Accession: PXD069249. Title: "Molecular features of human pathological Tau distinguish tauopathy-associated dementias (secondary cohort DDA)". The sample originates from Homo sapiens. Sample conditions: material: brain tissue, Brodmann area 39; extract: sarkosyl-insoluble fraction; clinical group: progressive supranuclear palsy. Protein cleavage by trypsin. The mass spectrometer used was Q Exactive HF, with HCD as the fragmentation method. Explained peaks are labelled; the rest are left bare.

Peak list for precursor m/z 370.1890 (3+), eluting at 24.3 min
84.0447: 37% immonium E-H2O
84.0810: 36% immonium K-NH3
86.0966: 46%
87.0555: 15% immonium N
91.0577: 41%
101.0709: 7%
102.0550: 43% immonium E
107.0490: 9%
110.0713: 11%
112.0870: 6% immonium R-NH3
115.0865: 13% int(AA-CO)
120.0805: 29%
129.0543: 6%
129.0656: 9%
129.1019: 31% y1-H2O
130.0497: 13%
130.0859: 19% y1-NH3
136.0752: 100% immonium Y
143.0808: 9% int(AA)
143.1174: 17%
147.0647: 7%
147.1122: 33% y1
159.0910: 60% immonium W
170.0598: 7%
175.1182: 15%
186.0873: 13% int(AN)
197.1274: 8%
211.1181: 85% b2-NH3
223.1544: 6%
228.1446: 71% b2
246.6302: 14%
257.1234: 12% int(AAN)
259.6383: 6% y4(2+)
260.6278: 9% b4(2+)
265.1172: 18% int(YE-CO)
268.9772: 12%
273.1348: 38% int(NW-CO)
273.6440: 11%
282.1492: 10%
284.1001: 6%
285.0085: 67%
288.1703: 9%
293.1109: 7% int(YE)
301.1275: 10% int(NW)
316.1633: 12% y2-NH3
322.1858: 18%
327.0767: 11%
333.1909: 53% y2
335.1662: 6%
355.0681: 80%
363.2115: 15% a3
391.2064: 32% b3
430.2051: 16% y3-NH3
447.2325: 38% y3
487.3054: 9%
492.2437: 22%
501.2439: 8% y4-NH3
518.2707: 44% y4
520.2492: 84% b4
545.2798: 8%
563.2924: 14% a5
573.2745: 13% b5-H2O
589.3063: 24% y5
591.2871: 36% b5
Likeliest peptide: ARYEAANWK
Probability correct: 0.99
Modifications: none; Calculated mass: 1107.5461 Da; Mass error: -0.9 ppm; Explained intensity: 67%; Backbone bonds with an ion: 7 of 8; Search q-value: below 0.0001; From protein: Proteasome subunit alpha type-6 (PSMA6, P60900); Residues: 94-102; Observed mass: 1107.545 Da